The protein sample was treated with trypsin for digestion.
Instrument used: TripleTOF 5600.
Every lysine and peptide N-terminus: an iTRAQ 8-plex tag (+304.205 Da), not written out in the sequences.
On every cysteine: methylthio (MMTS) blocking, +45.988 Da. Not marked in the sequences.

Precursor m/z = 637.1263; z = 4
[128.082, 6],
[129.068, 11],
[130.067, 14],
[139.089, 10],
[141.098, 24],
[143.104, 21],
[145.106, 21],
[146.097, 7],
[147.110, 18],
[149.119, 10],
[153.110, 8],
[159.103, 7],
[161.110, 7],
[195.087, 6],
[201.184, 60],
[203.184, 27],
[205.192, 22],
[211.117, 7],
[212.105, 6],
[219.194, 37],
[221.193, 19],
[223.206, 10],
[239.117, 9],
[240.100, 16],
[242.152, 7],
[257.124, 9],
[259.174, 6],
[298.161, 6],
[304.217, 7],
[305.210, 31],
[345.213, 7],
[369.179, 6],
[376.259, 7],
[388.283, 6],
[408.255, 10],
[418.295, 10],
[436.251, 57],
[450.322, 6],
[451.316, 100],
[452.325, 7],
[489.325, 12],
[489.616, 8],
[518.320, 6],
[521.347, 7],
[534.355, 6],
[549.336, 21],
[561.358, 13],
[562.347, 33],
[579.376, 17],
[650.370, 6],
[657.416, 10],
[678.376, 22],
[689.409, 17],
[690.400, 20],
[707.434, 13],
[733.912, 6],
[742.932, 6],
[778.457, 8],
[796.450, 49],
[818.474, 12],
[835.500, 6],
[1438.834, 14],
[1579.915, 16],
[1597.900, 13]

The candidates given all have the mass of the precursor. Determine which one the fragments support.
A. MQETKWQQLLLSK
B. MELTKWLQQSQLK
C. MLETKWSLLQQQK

C, sequence MLETKWSLLQQQK. b and y ions matched to peaks: 2 for A, 3 for B and 9 for C.

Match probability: 99%
Annotation: intact tag (305.210); a1 (408.255); b1 (436.251); y1 (451.316); a2 (521.347); b2 (549.336); y2-NH3 (562.347); y2 (579.376); b3 (678.376); y3-NH3 (690.400); y3 (707.434); b7-H2O 2+ (733.912); b7 2+ (742.932); y4-NH3 (818.474); y4 (835.500); b8-H2O (1579.915); b8 (1597.900)